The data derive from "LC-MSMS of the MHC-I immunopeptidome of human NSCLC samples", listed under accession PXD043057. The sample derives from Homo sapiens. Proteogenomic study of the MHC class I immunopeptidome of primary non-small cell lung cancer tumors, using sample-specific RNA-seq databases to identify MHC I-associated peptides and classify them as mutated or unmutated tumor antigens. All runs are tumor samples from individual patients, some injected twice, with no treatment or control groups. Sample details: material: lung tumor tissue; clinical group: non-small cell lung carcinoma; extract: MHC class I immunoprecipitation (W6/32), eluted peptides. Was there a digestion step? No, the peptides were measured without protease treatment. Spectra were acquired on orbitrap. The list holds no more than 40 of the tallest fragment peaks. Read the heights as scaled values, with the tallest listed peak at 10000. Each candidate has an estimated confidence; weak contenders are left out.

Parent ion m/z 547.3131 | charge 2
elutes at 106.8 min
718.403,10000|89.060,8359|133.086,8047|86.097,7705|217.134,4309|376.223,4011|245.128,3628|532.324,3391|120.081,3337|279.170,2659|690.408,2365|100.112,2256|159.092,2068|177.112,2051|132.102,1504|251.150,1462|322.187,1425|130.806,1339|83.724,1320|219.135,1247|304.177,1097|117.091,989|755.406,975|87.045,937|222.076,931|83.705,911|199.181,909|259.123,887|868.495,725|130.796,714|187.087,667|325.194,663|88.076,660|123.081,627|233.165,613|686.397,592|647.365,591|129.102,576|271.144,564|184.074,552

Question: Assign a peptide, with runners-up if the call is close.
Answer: HLAPLWPFL
Est. probability: 0.99

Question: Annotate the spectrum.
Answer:
86.097 → imm L/I
120.081 → imm F
132.102 → y1+
159.092 → imm W
217.134 → PF-CO internal
245.128 → PF internal
251.150 → b2+
279.170 → y2+
304.177 → b3-H2O+
322.187 → b3+
376.223 → y3+
532.324 → b5+
690.408 → a6+
718.403 → b6+

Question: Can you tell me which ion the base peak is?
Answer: The signal at m/z 718.403 is annotated b6+: the first 6 residues (HLAPLW), charge 1+.

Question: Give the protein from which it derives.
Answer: Neuroplastin (NPTN, Q9Y639), residues 336 to 344.

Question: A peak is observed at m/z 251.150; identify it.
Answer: Peak at m/z 251.150, assigned b2+: the first 2 residues (HL), charge 1+.